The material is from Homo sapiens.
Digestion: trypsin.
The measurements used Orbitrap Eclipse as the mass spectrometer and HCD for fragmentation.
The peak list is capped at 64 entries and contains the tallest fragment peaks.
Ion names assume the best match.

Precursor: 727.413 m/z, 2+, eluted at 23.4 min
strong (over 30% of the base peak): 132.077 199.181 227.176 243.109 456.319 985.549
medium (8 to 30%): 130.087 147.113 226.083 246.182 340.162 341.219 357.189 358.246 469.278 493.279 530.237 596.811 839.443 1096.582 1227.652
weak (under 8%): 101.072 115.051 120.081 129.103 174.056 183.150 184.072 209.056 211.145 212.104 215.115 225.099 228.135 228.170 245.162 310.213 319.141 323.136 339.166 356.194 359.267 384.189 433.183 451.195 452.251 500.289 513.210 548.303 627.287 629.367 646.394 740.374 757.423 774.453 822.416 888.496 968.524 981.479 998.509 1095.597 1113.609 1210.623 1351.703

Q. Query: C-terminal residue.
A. K = lysine.

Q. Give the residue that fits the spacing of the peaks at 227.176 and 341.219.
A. Gap: 114.043 | Match: asparagine (N) | Residue mass: 114.043

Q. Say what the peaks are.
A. Imm-Q (101.072); y1-18 (129.103); y1-17 (130.087); y1 (147.113); PL-28 internal (183.150); a2 (199.181); PL internal (211.145); PN internal (212.104); NQ-28 internal (215.115); b2 (227.176); LN internal (228.135); y2-18 (228.170); NQ internal (243.109); y2 (246.182); PLV internal (310.213); QW(kyn) internal (319.141); NQP internal (340.162); b3 (341.219); LNQ internal (356.194); y3 (359.267); NQW(kyn) internal (433.183); b4-17 (452.251); y4 (456.319); b4 (469.278); y8^2 (493.279); W(kyn)PLV internal (500.289); PNQW(kyn) internal (530.237); PNQW(kyn)P internal (627.287); y5-17 (629.367); y5 (646.394); PNQW(kyn)PL internal (740.374); y6-17 (757.423); y6 (774.453); y7 (888.496); y8-17 (968.524); b8-17 (981.479); y8 (985.549); b8 (998.509); y9-17 (1096.582); y9 (1113.609); y10-17 (1210.623); y10 (1227.652)

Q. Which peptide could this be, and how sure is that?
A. LLNQPNQW(kyn)PLVK
Match probability: 0.90

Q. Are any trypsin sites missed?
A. No site was missed.

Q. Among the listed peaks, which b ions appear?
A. b2, b3, b4 and b8.

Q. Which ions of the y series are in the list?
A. y1, y2, y3, y4, y5, y6, y7, y8, y9 and y10.